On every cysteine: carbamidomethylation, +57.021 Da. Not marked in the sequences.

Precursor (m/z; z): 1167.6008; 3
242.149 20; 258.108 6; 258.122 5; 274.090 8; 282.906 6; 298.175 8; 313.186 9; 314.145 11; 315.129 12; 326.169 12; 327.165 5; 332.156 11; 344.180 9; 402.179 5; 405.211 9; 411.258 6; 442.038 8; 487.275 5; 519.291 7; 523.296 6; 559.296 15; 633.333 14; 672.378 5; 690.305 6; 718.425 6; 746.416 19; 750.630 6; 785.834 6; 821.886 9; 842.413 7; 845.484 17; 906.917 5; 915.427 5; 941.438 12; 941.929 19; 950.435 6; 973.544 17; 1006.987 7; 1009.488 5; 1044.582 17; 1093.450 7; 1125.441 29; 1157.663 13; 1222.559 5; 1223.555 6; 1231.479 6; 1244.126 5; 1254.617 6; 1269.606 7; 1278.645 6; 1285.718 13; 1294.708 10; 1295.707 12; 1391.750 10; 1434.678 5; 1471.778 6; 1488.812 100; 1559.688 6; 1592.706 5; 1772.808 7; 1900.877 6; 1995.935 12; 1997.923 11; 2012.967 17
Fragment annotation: 242.149 = b2, 313.186 = QAL internal, 314.145 = y3-H2O, 315.129 = y3-NH3, 332.156 = y3, 405.211 = b3, 519.291 = PPGPGL internal, 821.886 = b14^2, 941.438 = b16-H2O^2, 941.929 = b16-NH3^2, 950.435 = b16^2, 1006.987 = b17^2, 1294.708 = y13, 1295.707 = y13+i, 1391.750 = y14, 1471.778 = y15-NH3, 1488.812 = y15, 1995.935 = b17-NH3, 2012.967 = b17
Best hit: QLYCLLQTHQGQDGWALPPGPGLNIVQALQGQ [0.90]
Mods: only the fixed ones
Elemental formula: C156H242N44O46S
Theoretical neutral mass: 3499.7671 Da
Share of listed intensity explained: 44%
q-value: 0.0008
Source protein: Interferon regulatory factor 6 (IRF6, A0A671TSN8)
Position in protein: 461-492
Measured neutral mass: 3499.781 Da

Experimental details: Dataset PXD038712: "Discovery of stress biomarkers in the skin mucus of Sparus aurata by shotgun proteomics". Sample origin: Sparus aurata. Sample details: material: skin mucus; treatment: hypoxia. Proteins were subjected to digestion with trypsin. Spectra from Q Exactive.